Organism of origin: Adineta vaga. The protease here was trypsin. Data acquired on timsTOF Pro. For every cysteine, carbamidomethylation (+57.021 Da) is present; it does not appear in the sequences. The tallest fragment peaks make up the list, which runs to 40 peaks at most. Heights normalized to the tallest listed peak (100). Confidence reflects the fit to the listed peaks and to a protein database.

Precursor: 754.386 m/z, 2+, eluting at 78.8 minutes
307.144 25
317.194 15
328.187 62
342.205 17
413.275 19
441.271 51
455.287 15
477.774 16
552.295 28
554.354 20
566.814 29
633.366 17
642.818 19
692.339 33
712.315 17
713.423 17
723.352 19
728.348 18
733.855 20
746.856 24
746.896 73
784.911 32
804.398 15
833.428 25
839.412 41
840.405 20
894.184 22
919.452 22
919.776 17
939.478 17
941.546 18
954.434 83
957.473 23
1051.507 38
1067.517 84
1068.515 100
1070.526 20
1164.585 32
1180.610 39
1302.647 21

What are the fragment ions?
307.144,y2
692.339,y6
839.412,y7
954.434,y8
1067.517,y9
1180.610,y10
328.187,b3
441.271,b4
554.354,b5
413.275,a4
342.205,internal DII
455.287,internal DIII
1068.515,y9 isotope

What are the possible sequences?
* VDIIIDFNTGLCK: fairly high

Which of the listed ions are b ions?
b3, b4 and b5.